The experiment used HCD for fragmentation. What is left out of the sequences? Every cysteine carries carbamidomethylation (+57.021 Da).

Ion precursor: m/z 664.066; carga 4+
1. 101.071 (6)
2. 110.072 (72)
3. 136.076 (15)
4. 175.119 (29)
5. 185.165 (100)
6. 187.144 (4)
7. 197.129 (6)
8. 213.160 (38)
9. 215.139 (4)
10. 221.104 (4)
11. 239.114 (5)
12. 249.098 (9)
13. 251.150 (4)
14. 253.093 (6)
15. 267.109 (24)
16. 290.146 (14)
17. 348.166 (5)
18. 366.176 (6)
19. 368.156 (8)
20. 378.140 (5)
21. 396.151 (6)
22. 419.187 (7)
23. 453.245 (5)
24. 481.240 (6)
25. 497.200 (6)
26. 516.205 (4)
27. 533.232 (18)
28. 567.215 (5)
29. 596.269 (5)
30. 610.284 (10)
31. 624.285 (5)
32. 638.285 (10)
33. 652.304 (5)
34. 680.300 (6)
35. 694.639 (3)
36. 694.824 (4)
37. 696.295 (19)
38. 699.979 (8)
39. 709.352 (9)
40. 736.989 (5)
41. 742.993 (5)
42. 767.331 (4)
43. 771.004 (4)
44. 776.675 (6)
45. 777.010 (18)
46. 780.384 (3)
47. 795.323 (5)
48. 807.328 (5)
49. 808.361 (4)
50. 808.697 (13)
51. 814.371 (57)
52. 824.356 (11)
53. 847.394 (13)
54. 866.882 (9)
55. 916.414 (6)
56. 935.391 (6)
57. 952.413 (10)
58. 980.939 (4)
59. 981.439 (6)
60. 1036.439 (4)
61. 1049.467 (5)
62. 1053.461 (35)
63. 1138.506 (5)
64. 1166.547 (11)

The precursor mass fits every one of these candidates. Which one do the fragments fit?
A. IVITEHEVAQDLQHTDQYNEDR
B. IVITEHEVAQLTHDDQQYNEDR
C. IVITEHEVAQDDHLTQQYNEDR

It's C: IVITEHEVAQDDHLTQQYNEDR.

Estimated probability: 99%
Labelled peaks: [(185.165, "a2"), (110.072, "immonium H"), (814.371, "y20+++"), (213.160, "b2"), (1053.461, "y8"), (175.119, "y1"), (267.109, "int. EH"), (696.295, "y5"), (533.232, "y4"), (136.076, "immonium Y"), (290.146, "y2"), (847.394, "y21+++"), (1166.547, "y9"), (824.356, "y6"), (952.413, "y7"), (866.882, "y14++"), (249.098, "int. EH-H2O"), (699.979, "y17+++"), (368.156, "int. TEH"), (419.187, "y3"), (916.414, "y15++"), (776.675, "y19+++"), (981.439, "y16++ M+1"), (935.391, "y7-NH3"), (481.240, "int. ITEH"), (197.129, "int. IT-H2O"), (253.093, "int. DH"), (366.176, "int. HEV"), (101.071, "immonium Q"), (497.200, "int. TEHE"), (396.151, "int. EHE"), (378.140, "int. EHE-H2O"), (239.114, "int. EH-CO"), (807.328, "y6-NH3"), (652.304, "y10++"), (348.166, "int. HEV-H2O"), (742.993, "y18+++"), (1049.467, "y17++"), (980.939, "y16++"), (1036.439, "y8-NH3"), (251.150, "int. HL"), (187.144, "int. IT-CO"), (215.139, "int. IT"), (767.331, "y12++"), (516.205, "y4-NH3")]